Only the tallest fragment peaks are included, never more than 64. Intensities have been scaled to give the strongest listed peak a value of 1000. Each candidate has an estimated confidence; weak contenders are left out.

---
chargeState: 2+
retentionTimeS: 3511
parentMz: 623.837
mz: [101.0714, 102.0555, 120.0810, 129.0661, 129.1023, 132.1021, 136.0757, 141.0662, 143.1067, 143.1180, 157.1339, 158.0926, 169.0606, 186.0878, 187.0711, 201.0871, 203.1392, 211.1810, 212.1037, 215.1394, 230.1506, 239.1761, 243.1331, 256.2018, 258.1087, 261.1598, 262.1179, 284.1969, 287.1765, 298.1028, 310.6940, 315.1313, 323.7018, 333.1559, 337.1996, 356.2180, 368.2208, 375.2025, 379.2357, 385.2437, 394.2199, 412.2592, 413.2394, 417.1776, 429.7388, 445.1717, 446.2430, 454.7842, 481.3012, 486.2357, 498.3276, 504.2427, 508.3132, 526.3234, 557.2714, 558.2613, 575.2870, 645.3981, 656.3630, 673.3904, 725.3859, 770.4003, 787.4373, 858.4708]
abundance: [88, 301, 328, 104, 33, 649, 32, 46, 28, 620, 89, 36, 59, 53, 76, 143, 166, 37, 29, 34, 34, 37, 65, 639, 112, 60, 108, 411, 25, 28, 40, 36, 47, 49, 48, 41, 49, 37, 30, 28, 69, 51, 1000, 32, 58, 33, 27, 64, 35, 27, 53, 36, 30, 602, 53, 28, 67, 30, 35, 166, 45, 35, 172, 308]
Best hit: [Carbamidomethyl]-LLELFNAEGAI, 0.75 / other, 0.25
Identified fragments: 132.1021 y1; 203.1392 y2; 284.1969 b2; 413.2394 b3; 526.3234 b4; 673.3904 b5; 787.4373 b6; 858.4708 b7; 508.3132 b4-H2O; 143.1180 a1; 256.2018 a2; 385.2437 a3; 498.3276 a4; 645.3981 a5; 101.0714 internal-GA-CO; 129.0661 internal-GA; 158.0926 internal-NA-CO; 169.0606 internal-EG-H2O; 186.0878 internal-NA; 187.0711 internal-EG; 201.0871 internal-AE; 215.1394 internal-LE-CO; 243.1331 internal-LE; 258.1087 internal-AEG; 261.1598 internal-LF; 262.1179 internal-FN; 315.1313 internal-NAE; 333.1559 internal-FNA; 356.2180 internal-LEL; 375.2025 internal-LFN; 446.2430 internal-LFNA; 504.2427 internal-ELFN; 102.0555 imm. E; 120.0810 imm. F

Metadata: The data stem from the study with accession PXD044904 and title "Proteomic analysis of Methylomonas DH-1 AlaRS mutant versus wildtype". Taxonomy: Methylomonas sp. Sample conditions: strain: DH-1; material: cells; medium: nitrate mineral salts medium with 20% methane. The proteins underwent trypsin digestion. Which instrument and fragmentation? Q Exactive Plus and HCD.